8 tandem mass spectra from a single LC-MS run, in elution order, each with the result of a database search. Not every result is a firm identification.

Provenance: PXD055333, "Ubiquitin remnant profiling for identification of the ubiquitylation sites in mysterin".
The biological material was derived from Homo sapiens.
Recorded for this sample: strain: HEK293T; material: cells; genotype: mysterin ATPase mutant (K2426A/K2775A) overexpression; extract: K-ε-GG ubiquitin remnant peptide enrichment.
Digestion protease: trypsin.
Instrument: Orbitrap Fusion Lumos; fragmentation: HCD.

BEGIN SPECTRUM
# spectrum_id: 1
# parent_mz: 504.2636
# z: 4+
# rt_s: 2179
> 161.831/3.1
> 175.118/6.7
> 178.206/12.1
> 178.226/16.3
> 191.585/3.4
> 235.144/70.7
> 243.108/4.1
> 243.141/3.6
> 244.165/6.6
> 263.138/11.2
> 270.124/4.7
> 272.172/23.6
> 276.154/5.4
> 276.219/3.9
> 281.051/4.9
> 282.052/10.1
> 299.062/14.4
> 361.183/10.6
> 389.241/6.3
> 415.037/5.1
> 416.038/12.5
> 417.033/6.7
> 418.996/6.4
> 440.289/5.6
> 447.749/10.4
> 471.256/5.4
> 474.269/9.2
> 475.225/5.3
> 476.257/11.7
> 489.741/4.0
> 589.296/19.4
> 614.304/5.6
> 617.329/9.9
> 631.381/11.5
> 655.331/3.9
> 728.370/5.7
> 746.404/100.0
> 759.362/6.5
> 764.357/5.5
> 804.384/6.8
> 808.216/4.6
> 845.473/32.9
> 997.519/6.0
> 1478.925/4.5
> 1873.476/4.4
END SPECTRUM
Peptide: no confident match

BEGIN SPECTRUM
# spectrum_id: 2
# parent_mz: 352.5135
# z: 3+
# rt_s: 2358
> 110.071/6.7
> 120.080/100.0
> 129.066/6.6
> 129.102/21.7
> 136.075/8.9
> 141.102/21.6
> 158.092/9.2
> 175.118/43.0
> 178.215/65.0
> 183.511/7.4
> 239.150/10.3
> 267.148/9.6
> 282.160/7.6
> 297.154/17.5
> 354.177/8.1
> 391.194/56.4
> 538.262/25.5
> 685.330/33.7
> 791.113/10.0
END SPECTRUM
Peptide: QK(gg)FFSER, probability 0.95
Assigned peaks:
imm F 120.080
y3 391.194
y1 175.118
y5 685.330
y4 538.262
y1-NH3 158.092
b2-NH3 354.177

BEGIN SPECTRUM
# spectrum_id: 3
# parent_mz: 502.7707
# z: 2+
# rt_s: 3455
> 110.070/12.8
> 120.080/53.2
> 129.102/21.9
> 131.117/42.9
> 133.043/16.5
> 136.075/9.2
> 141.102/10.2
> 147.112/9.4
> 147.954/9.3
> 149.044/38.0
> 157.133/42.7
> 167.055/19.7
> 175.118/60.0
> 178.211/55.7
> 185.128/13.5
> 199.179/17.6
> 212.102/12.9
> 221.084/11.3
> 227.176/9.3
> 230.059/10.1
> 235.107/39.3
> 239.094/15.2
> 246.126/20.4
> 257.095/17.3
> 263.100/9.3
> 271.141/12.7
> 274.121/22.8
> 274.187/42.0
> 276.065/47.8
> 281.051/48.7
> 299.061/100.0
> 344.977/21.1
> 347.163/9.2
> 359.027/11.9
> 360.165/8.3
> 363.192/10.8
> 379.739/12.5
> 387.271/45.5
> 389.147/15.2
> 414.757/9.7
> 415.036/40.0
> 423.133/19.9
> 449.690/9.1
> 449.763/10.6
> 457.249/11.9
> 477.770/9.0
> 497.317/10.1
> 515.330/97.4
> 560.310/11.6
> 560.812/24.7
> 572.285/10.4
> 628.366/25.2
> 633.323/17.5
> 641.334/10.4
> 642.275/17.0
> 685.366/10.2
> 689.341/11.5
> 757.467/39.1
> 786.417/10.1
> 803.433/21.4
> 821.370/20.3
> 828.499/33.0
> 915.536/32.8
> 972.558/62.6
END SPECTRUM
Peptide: no peptide assigned

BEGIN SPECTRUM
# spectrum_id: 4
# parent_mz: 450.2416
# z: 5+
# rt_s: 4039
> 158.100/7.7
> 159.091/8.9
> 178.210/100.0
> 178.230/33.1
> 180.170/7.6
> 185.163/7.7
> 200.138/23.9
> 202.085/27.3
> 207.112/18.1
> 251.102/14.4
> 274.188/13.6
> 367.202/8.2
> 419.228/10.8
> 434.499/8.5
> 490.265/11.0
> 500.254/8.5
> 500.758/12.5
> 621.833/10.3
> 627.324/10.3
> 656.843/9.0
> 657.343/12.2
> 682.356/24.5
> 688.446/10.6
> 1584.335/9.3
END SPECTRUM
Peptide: unknown

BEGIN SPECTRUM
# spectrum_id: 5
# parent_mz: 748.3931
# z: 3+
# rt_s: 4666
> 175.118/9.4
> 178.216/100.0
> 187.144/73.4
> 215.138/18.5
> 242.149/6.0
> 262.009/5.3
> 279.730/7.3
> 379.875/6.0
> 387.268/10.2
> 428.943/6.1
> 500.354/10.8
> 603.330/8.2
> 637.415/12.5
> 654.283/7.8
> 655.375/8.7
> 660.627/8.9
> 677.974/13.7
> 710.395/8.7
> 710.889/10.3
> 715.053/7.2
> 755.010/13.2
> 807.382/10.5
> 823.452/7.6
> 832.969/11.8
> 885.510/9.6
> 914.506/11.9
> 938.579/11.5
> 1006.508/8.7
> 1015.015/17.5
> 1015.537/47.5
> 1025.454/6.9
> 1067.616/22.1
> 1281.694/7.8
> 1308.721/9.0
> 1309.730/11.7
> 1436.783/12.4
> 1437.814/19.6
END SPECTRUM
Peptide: not identified

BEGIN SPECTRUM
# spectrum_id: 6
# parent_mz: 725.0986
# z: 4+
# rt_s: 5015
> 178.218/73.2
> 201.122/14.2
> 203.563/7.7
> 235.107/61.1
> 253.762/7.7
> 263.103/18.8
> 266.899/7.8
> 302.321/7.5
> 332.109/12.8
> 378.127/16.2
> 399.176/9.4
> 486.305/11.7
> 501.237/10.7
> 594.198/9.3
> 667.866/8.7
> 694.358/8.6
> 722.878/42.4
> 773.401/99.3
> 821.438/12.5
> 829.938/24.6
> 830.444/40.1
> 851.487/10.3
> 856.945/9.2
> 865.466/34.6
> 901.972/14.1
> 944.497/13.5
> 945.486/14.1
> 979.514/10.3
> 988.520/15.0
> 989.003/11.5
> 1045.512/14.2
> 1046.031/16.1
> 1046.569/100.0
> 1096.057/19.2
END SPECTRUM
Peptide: KDNGEFSHHDLAPALDTGTTEEDRLK as its M+1 isotope, probability 0.25
Assigned peaks:
y14(2+) 773.401
y16(2+) 865.466
y16-NH3(2+) 856.945

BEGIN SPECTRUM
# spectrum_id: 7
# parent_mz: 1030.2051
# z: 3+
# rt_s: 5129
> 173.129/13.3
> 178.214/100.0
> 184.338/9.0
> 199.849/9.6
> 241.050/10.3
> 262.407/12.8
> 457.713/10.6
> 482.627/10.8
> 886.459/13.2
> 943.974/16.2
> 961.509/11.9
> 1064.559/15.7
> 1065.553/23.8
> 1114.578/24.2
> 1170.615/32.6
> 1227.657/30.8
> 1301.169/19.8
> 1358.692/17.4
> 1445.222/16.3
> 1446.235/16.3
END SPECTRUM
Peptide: unassigned

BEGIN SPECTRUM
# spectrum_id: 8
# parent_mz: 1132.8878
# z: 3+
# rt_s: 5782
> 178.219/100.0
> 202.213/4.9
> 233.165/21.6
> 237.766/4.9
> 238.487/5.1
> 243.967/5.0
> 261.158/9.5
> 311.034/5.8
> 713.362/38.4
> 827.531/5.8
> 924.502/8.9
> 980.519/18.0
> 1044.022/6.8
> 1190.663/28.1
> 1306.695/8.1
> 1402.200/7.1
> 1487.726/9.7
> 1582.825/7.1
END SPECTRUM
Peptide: unassigned